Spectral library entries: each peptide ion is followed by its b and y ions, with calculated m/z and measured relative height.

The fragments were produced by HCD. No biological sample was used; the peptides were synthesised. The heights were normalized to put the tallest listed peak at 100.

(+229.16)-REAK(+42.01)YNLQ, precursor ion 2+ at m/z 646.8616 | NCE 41
147.0764 | 2% "y1"
260.1605 | 1% "y2"
378.7319 | 18% "b4²⁺"
386.2713 | 5% "b1"
460.2636 | 15% "b5²⁺"
515.3139 | 4% "b2"
517.2850 | 100% "b6²⁺"
573.8271 | 8% "b7²⁺"
586.3510 | 23% "b3"
756.4565 | 7% "b4"
919.5199 | 5% "b5"
1033.5629 | 14% "b6"

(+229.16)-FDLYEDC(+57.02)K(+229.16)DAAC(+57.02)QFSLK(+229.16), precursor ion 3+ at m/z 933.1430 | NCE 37
376.2757 | 67% "y1"
377.2386 | 22% "b1"
489.3598 | 21% "y2"
492.2656 | 100% "b2"
576.3918 | 37% "y3"
605.3496 | 25% "b3"
723.4603 | 24% "y4"
765.3892 | 3% "b8²⁺"
768.4130 | 16% "b4"
813.4579 | 4% "y10²⁺"
822.9026 | 51% "b9²⁺"
851.5188 | 9% "y5"
858.4212 | 12% "b10²⁺"
893.4732 | 24% "y11²⁺"
897.4556 | 13% "b5"
950.9867 | 7% "y12²⁺"
973.9551 | 4% "b12²⁺"
1011.5494 | 12% "y6"
1012.4825 | 30% "b6"
1015.5080 | 4% "y13²⁺"
1037.9844 | 8% "b13²⁺"
1082.5865 | 10% "y7"
1097.0397 | 4% "y14²⁺"
1111.5186 | 4% "b14²⁺"
1153.6237 | 21% "y8"
1155.0345 | 3% "b15²⁺"
1172.5132 | 2% "b7"
1211.0952 | 3% "y16²⁺"
1211.5767 | 4% "b16²⁺"
1268.6506 | 4% "y9"

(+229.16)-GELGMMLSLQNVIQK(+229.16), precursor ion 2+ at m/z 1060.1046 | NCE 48
287.1917 | 33% "b1"
376.2757 | 35% "y1"
416.2343 | 93% "b2"
504.3343 | 23% "y2"
529.3184 | 34% "b3"
586.3398 | 100% "b4"
617.4184 | 11% "y3"
717.3802 | 85% "b5"
830.5297 | 2% "y5"
848.4208 | 43% "b6"
961.5048 | 14% "b7"
1048.5369 | 10% "b8"
1289.6794 | 2% "b10"

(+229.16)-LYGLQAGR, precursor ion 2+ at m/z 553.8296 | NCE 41
175.1190 | 66% "y1"
232.1404 | 12% "y2"
303.1775 | 14% "y3"
343.2543 | 56% "b1"
431.2361 | 9% "y4"
506.3176 | 24% "b2"
544.3202 | 7% "y5"
563.3391 | 100% "b3"
601.3416 | 25% "y6"
676.4232 | 52% "b4"
764.4050 | 42% "y7"
804.4817 | 25% "b5"
875.5188 | 5% "b6"